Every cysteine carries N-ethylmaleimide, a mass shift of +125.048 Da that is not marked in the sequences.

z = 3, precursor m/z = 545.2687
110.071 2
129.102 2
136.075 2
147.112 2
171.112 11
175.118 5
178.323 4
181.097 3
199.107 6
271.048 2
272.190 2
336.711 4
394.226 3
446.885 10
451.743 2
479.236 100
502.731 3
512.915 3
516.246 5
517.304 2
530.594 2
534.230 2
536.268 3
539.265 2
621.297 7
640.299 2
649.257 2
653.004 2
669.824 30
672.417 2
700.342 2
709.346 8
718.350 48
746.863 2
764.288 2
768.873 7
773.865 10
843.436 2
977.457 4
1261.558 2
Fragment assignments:
175.118: y1+ +R
272.190: y4++ +LVR
672.417: y5+ +E
336.711: y5++
394.226: y6++ +D
451.743: y7++ +D
621.297: y10++ +SHD
669.824: y11++ +P
446.885: y11+++
718.350: y12++ +P
479.236: y12+++
768.873: y13++ +T
512.915: y13+++
199.107: b2+ +PT
709.346: y12-H2O++
181.097: b2-H2O+
171.112: a2+
539.265: precursor-H2O+++
534.230: PPSHD internal
649.257: PPSHDD internal
110.071: imm. H
Candidate sequences:
#1 PTPPSHDDDELVRR (0.99)
Mods: none; Chemical formula: C68H108N22O25; Precursor error: -0.8 ppm; Bonds covered: 9 of 13; Protein: Proteophosphoglycan ppg4 (FGENESH: predicted gene_4.97, A0A0K3CD37); Cleavage: one end was not made by the enzyme

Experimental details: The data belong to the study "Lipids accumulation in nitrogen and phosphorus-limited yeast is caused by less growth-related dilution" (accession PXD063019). Organisms in this study: Yarrowia lipolytica and Rhodotorula toruloides. Recorded for this sample: strain: IFO0880; material: cells; method: label-free data-dependent acquisition, Orbitrap Fusion Lumos. The peptides come from proteins digested with trypsin. Precursor fragmentation: HCD.